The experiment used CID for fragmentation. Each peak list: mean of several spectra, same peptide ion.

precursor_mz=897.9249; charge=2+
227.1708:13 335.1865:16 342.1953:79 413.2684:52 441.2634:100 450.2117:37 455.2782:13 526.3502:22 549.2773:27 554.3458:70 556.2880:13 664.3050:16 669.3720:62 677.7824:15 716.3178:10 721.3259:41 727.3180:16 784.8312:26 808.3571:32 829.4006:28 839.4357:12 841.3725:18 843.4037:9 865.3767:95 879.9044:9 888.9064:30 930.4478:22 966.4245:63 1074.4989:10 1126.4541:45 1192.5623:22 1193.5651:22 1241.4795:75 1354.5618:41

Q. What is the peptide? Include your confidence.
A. ILDVLDC[Carbamidomethyl]TGSGDVDTSK
Estimated confidence: almost certain
Runners-up: none in contention

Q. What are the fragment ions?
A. 227.1708 [b2+] | 335.1865 [y3+] | 342.1953 [b3+] | 413.2684 [a4+] | 441.2634 [b4+] | 450.2117 [y4+] | 526.3502 [a5+] | 549.2773 [y5+] | 554.3458 [b5+] | 664.3050 [y6+] | 669.3720 [b6+] | 677.7824 [y13++] | 721.3259 [y7+] | 727.3180 [y14++] | 784.8312 [y15++] | 808.3571 [y8+] | 829.4006 [b7+] | 841.3725 [y16++] | 865.3767 [y9+] | 888.9064 [precursor-H2O++] | 930.4478 [b8+] | 966.4245 [y10+] | 1074.4989 [b10+] | 1126.4541 [y11+] | 1241.4795 [y12+] | 1354.5618 [y13+]

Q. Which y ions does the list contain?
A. y3, y4, y5, y6, y7, y8, y9, y10, y11, y12, y13, y14, y15 and y16.

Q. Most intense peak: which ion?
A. Ion: b4+. m/z: 441.2634. Corresponds to the first 4 residues (ILDV), charge 1+.

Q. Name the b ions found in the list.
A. b2, b3, b4, b5, b6, b7, b8 and b10.